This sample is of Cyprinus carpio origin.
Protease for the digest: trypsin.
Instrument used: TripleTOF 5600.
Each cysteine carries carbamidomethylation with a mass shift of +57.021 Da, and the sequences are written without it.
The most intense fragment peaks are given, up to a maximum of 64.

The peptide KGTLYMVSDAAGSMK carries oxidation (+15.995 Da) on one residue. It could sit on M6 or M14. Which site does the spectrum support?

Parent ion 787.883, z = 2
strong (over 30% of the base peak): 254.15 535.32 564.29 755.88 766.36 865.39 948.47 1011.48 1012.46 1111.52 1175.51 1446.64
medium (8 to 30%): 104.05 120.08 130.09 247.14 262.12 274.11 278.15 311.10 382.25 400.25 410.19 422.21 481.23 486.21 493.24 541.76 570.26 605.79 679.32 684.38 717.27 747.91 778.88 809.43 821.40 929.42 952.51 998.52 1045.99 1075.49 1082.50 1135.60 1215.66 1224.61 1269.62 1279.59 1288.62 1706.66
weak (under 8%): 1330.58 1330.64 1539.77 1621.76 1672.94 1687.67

The modification sits at M6, so the peptide is KGTLYM[+15.9949]VSDAAGSMK. The evidence from y2 at 278.15, b7 at 809.43 and b9 at 1011.48 fits M6 and not M14.

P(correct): 99%
Fragment matches: 755.88 = precursor-CH4SO++; 1011.48 = b9; 1012.46 = y10; 1175.51 = y11; 1446.64 = y14; 778.88 = precursor-H2O++; 809.43 = b7; 1279.59 = b13-H2O; 1288.62 = y12; 400.25 = b4; 278.15 = y2; 382.25 = b4-H2O; 422.21 = y4; 493.24 = y5; 541.76 = b10++; 605.79 = b12++; 679.32 = y7; 1082.50 = b10